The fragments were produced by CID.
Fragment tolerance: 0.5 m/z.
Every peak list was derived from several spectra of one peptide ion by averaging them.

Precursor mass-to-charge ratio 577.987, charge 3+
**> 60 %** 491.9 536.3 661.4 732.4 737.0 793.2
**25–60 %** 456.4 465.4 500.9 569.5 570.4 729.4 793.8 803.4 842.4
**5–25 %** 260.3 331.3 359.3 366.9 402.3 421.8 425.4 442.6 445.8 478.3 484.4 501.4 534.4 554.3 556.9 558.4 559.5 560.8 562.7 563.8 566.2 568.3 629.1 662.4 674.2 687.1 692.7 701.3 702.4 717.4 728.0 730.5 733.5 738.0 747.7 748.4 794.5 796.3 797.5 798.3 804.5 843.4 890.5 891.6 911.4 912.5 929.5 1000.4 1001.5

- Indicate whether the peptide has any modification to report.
  The answer is no.

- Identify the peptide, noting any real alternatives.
  IPQLYNLSAACNIAIK
Confidence: very strong

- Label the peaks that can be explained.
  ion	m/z
y2	260.3
y5	558.4
y6	661.4
y7	732.4
y7^2	366.9
y8	803.4
y8^2	402.3
y9	890.5
y9^2	445.8
b6	729.4
b7	842.4
b8	929.5
b8^2	465.4
b9^2	500.9
b10^2	536.3
b14^2	737.0
b15^2	793.2
b8-H2O^2	456.4
b9-H2O^2	491.9
b14-H2O^2	728.0
b13^2 or a6	701.3
y6 isotope	662.4
b6 isotope	730.5
y7 isotope	733.5
y8 isotope	804.5
b7 isotope	843.4
y9 isotope	891.6

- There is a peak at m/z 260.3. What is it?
  m/z 260.3 is labelled y2, which refers to the last 2 residues (IK), charge 1+.

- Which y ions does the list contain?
  y2, y5, y6, y7, y8 and y9.